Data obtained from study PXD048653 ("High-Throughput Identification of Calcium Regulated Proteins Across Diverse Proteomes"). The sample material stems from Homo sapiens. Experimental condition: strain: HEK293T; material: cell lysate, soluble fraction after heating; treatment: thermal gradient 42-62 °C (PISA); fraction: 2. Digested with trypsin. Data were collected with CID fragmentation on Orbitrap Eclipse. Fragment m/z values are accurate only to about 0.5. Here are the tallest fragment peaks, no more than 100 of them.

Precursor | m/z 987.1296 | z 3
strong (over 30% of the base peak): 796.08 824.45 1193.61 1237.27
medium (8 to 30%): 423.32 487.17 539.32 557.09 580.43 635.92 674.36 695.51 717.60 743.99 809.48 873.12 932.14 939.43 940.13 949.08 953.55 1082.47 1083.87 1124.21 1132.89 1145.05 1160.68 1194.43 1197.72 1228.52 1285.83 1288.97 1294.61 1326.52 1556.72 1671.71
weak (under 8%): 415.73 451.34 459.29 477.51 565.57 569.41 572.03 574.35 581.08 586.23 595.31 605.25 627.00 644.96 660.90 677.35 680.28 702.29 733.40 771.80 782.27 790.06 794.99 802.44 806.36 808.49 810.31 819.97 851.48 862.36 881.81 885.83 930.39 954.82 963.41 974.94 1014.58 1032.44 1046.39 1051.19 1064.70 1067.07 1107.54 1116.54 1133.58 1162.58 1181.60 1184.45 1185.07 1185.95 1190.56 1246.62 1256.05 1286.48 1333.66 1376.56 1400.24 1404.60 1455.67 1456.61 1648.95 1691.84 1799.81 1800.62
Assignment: NGSLDSPGK(tmtpro)QDTEEDEEEDEK(tmtpro) 99%
PTMs: a TMTpro tag on K9 and a TMTpro tag on K21; Elemental formula: C108[13C]14H193N27[15N]4O53; Explained intensity: 55%; Bond coverage: 17 of 20; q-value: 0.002; Protein: Nuclear migration protein nudC (NUDC, Q9Y266); Measured neutral mass: 2958.367 Da
Peak identities:
451.34  y1+
580.43  y2+
695.51  y3+
824.45  y4+
953.55  y5+
1082.47  y6+
1197.72  y7+
1326.52  y8+
1455.67  y9+
1556.72  y10+
1671.71  y11+
1799.81  y12+
1116.54  y13++
1145.05  y14++
1193.61  y15++
796.08  y15+++
1237.27  y16++
1294.61  y17++
487.17  b5+
574.35  b6+
1160.68  b9+
644.96  b10++
939.43  b15++
1132.89  b18++
1190.56  b19++
1285.83  y17-H2O++
635.92  b10-H2O++
743.99  b12-H2O++
873.12  b14-H2O++
1124.21  b18-H2O++
459.29  a5+
1800.62  y12+ 13C